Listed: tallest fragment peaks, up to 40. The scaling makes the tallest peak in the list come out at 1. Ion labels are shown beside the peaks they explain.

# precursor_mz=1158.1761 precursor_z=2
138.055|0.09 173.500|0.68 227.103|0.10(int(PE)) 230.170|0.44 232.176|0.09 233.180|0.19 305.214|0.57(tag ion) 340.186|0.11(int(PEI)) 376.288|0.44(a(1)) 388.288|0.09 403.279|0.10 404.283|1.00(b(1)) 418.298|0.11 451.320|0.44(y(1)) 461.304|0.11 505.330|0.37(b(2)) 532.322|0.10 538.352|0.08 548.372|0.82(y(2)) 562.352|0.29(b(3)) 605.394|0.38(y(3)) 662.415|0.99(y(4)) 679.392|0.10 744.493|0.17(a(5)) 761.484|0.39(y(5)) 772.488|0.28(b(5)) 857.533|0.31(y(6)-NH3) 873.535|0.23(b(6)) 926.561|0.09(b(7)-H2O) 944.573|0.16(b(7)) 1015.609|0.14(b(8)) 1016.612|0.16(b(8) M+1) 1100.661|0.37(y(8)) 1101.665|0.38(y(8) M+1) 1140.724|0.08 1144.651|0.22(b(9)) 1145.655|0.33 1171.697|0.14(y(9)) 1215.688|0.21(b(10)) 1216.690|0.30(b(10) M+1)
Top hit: (+304.21)-VTGPLTAAEAPEIVGGPK(+304.21) [99%]
Molecular formula: C92[13C]14H177N21[15N]4O31
Monoisotopic mass: 2314.3393 Da
Precursor error: -0.7 ppm
Explained intensity: 78%
Bond coverage: 14 of 17
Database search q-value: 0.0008
Organism: Rattus norvegicus
Order taken from the database: P4-L5, P11-I13

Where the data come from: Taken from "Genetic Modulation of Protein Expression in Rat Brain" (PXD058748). Biological source: Rattus norvegicus. The sample: material: whole brain. The enzyme used for digestion was trypsin. Fragmentation by HCD; spectra measured on Orbitrap Fusion.